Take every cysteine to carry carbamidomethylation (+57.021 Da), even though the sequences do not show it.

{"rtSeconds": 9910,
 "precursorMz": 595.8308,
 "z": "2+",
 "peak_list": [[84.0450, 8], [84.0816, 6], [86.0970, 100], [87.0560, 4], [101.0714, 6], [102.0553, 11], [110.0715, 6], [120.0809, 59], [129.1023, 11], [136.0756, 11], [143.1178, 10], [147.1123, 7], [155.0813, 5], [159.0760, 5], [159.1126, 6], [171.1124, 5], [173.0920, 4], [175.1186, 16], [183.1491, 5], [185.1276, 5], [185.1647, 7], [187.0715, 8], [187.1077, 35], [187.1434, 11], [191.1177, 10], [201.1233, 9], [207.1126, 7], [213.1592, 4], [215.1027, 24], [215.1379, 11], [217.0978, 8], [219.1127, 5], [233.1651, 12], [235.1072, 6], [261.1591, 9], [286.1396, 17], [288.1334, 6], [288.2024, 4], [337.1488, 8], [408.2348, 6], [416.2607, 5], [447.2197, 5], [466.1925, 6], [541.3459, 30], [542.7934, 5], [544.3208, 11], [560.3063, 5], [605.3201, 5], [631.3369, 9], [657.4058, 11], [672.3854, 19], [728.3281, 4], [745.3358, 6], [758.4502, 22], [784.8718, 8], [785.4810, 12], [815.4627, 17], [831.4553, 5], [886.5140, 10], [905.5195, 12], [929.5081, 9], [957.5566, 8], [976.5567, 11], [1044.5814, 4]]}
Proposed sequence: DVAFTLQQLR (99%)
Precursor error: +1.3 ppm
Share of listed intensity explained: 53%
Cleavages seen: 8 of 9
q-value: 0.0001
Order not fixed by the main ion series: D1-V2
Interpreted peaks: 175.1186: y1 | 288.2024: y2 | 416.2607: y3 | 544.3208: y4 | 657.4058: y5 | 758.4502: y6 | 905.5195: y7 | 976.5567: y8 | 215.1027: b2 | 286.1396: b3 | 187.1077: a2 | 143.1178: int(VA-CO) | 171.1124: int(VA) | 187.1434: int(TL-CO) | 191.1177: int(AF-CO) | 215.1379: int(TL) | 219.1127: int(AF) | 84.0450: imm(Q-NH3) | 86.0970: imm(L/I) | 101.0714: imm(Q) | 120.0809: imm(F)

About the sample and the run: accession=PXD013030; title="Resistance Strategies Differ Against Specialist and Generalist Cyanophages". Sample details: organism: Synechococcus; treatment: cyanophage infection. The proteins had been digested by trypsin. Setup: Q Exactive, HCD.